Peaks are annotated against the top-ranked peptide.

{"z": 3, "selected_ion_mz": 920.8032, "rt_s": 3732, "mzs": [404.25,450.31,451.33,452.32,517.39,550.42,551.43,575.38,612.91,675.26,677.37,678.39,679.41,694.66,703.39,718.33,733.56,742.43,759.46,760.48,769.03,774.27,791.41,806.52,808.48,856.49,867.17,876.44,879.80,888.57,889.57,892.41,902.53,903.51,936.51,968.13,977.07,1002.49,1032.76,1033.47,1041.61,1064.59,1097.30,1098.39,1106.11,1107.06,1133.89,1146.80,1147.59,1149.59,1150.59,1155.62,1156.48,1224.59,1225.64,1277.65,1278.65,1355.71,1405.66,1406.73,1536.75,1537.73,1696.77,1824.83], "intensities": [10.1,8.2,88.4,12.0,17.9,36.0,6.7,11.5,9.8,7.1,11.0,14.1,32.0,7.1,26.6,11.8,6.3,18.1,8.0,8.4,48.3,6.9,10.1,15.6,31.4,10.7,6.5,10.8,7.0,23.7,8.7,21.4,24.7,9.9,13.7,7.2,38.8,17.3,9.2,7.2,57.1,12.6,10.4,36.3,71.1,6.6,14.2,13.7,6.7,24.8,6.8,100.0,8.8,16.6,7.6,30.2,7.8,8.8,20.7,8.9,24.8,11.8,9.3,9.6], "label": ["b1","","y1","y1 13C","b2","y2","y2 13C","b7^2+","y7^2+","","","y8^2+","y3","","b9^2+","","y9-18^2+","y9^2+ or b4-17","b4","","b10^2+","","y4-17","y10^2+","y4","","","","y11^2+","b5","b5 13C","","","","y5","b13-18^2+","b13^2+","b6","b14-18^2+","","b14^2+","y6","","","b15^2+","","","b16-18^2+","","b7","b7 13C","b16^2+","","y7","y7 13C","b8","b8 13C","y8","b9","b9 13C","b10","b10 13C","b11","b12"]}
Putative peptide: [TMTpro]-VINQENFQQMC[Carbamidomethyl]QQEEVK[TMTpro], firm
Modifications: a TMTpro tag on the N-terminus, carbamidomethylation on C11 and a TMTpro tag on K17
Molecular formula: C105[13C]14H192N28[15N]4O38S2
Calculated mass: 2759.3868 Da
Bonds covered: 15 of 16
Protein match: Exportin-4 (XPO4, Q9C0E2)
Species: Homo sapiens

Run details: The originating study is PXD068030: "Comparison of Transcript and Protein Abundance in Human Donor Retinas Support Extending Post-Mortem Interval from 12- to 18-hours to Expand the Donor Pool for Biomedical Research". The sample analysed here came from Homo sapiens. Recorded for this sample: material: retina (macular punch inferior to fovea); mixed in multiplex: post-mortem interval 12 h and 18 h, 7 donors; fraction: high pH fraction 23% acetonitrile. Enzymatic digestion was performed using trypsin. Instrument used: Orbitrap Eclipse. Fragmentation used: CID. Low-resolution MS/MS; allow 0.5 m/z on fragment masses.